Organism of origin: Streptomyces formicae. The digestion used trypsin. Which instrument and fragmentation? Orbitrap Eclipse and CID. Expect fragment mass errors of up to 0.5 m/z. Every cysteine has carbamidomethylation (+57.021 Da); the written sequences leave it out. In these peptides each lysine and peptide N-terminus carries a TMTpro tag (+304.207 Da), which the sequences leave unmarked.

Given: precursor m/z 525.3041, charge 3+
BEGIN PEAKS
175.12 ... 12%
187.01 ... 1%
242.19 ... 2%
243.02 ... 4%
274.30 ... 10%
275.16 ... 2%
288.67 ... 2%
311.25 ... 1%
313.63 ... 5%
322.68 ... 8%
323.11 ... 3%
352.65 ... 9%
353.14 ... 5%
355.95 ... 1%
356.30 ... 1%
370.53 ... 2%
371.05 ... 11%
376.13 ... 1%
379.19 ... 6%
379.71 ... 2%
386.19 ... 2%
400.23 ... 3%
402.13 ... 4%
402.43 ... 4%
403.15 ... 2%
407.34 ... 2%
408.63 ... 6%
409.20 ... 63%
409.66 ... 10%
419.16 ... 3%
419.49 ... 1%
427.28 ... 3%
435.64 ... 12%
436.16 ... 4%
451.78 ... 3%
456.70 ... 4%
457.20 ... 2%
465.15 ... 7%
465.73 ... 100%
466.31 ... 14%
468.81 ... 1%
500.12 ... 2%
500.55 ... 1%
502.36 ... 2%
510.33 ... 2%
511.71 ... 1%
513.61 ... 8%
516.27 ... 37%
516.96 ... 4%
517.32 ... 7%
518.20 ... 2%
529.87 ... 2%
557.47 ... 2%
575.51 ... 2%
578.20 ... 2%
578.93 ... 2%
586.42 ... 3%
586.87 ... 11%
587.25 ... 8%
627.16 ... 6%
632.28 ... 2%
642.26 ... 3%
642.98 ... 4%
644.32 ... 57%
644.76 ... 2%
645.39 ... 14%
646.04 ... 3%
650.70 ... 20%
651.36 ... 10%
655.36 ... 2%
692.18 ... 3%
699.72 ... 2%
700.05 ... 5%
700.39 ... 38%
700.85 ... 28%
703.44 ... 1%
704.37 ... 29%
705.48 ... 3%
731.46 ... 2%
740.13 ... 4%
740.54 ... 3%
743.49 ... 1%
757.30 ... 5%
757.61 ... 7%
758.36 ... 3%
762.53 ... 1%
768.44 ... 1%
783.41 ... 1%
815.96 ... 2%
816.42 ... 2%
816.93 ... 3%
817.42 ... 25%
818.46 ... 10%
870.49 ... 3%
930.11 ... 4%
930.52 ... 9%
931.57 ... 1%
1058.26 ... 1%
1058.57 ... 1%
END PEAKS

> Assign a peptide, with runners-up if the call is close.
NVGELIQNQVR [99%]

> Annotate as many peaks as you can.
* 175.12 = y1
* 274.30 = y2
* 322.68 = y5++
* 352.65 = b4++
* 379.19 = y6++
* 409.20 = b5++
* 419.16 = b1
* 435.64 = y7++
* 465.73 = b6++
* 516.27 = y4
* 586.87 = b8++
* 644.32 = y5
* 650.70 = b9++
* 700.39 = b10++
* 704.37 = b4
* 705.48 = b4 isotope
* 817.42 = b5
* 818.46 = b5 isotope
* 870.49 = y7
* 930.52 = b6
* 931.57 = b6 isotope
* 1058.57 = b7